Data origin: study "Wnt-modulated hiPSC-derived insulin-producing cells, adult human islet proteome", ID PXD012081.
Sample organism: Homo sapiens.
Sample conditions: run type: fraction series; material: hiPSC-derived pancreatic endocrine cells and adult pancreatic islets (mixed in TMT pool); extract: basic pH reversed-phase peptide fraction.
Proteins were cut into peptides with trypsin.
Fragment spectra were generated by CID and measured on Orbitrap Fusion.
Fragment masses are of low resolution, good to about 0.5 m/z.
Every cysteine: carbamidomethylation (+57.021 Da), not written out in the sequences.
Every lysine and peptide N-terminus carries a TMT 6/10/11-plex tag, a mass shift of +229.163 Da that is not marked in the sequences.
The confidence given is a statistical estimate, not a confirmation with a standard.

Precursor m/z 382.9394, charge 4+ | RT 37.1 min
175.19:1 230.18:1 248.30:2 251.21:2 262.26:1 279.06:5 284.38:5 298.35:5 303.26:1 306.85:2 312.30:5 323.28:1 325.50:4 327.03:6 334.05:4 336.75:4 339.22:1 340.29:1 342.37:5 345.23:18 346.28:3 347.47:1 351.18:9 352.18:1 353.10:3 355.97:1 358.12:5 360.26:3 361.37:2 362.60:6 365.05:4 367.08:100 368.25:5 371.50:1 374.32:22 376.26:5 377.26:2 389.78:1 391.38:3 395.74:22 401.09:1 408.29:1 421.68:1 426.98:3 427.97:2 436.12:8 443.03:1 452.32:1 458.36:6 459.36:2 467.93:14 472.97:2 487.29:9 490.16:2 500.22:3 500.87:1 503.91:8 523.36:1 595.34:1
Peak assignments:
mz,ion
467.93,y7++
395.74,y9+++ +LH
345.23,b1 +D
458.36,b2 +L
459.36,b2 13C
Ranked matches:
1. DLHWAM(ox)M(ox)AHR (0.99)
Mods: oxidation on M6 and oxidation on M7 | Monoisotopic mass: 1527.7278 Da | Precursor mass error: +0.5 ppm | Explained intensity: 18% | Cleavages seen: 3 of 9 | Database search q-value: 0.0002 | Precursor neutral mass: 1527.728 Da